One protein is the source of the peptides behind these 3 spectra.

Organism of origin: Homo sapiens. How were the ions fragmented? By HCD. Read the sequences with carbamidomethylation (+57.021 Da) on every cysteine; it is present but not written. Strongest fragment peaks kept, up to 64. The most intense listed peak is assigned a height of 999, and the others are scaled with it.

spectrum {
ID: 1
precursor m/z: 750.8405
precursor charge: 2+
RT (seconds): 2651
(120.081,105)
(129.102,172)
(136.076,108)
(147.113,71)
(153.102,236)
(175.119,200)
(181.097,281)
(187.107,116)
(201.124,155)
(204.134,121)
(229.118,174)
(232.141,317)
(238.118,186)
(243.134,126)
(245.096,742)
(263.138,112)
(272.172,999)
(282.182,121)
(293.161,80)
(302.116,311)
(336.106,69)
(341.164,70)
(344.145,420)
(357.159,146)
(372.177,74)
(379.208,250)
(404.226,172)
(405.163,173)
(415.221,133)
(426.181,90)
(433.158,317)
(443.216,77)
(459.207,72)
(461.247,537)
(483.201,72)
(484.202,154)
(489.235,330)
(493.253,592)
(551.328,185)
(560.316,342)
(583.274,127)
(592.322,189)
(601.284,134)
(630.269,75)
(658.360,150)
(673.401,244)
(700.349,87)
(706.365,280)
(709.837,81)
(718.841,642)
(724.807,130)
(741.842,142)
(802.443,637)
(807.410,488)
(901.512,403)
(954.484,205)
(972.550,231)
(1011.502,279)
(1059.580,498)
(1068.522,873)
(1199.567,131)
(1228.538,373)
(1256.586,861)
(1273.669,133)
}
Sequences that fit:
1) PM[Oxidation]GMGGFTNVNFGR (0.99)
Peak assignments: 1068.522 = y10 | 1256.586 = y12 | 245.096 = b2 | 718.841 = prec-CH4SO 2+ | 493.253 = y4 | 807.410 = y7 | 232.141 = y2 | 433.158 = b4 | 302.116 = b3 | 181.097 = b2-CH4SO | 706.365 = y6 | 1011.502 = y9 | 379.208 = y3 | 954.484 = y8 | 175.119 = y1 | 592.322 = y5 | 238.118 = b3-CH4SO | 405.163 = a4 | 741.842 = prec-H2O 2+ | 1199.567 = y11 | 120.081 = F immonium | 426.181 = b5-CH4SO | 630.269 = b7-CH4SO | 483.201 = b6-CH4SO | 336.106 = int M[Oxidation]GM

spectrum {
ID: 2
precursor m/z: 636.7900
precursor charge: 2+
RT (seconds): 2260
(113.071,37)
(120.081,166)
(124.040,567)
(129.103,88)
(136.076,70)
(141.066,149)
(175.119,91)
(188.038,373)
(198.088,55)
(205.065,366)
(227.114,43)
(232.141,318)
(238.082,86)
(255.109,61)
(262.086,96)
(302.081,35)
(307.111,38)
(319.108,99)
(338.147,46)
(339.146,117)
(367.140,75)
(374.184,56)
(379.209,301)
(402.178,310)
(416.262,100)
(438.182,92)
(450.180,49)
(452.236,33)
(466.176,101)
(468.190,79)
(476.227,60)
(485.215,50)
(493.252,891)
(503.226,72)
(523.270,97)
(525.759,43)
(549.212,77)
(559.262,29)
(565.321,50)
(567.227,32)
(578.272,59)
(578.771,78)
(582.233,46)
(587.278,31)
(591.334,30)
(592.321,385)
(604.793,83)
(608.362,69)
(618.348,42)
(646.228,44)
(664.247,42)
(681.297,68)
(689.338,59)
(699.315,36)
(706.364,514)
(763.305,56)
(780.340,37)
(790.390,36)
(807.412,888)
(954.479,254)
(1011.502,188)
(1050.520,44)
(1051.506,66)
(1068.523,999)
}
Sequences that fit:
1) GM[Oxidation]GGFTNVNFGR (0.90)
Peak assignments: 1068.523 = y10 | 493.252 = y4 | 807.412 = y7 | 706.364 = y6 | 592.321 = y5 | 205.065 = b2 | 232.141 = y2 | 402.178 = b5-CH4SO | 379.209 = y3 | 954.479 = y8 | 1011.502 = y9 | 120.081 = F immonium | 141.066 = b2-CH4SO | 466.176 = b5 | 319.108 = b4 | 262.086 = b3 | 438.182 = a5 | 175.119 = y1 | 604.793 = prec-CH4SO 2+ | 549.212 = b6-H2O | 503.226 = b6-CH4SO | 1051.506 = y10-NH3 | 255.109 = b4-CH4SO | 476.227 = y4-NH3 | 689.338 = y6-NH3 | 763.305 = b8-NH3 | 198.088 = b3-CH4SO | 1050.520 = y10-H2O | 525.759 = y10-H2O 2+ | 664.247 = b7-NH3 | 780.340 = b8 | 790.390 = y7-NH3 | 567.227 = b6

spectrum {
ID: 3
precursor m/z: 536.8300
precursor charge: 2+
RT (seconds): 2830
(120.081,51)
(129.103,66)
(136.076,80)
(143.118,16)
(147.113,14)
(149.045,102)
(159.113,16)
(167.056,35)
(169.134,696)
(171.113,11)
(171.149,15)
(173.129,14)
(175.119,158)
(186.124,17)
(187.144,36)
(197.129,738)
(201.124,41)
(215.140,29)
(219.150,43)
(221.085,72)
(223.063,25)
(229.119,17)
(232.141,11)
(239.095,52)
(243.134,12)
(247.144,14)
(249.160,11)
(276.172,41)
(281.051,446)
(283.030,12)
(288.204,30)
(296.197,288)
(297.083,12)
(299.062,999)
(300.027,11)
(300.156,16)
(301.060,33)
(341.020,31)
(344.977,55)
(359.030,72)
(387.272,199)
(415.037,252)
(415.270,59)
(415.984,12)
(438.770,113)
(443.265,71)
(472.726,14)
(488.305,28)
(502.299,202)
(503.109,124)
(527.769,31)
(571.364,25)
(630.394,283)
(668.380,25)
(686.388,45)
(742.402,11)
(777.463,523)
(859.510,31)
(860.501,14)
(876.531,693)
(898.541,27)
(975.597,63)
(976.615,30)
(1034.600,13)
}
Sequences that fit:
1) PVVFKDVIR (0.99)
Peak assignments: 197.129 = b2 | 169.134 = a2 | 876.531 = y7 | 777.463 = y6 | 296.197 = b3 | 630.394 = y5 | 502.299 = y4 | 387.272 = y3 | 175.119 = y1 | 438.770 = y7 2+ | 443.265 = b4 | 975.597 = y8 | 415.270 = a4 | 120.081 = F immonium | 686.388 = b6 | 219.150 = int VF-CO | 276.172 = int FK | 859.510 = y7-NH3 | 288.204 = y2 | 488.305 = y8 2+ | 898.541 = b8 | 571.364 = b5 | 668.380 = b6-H2O | 247.144 = int VF

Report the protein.
DnaJ homolog subfamily B member 1 (DNAJB1, P25685).

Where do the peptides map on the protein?
PMGMGGFTNVNFGR (135-148), GMGGFTNVNFGR (137-148), PVVFKDVIR (282-290).

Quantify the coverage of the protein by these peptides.
23 of 340 residues covered (7%).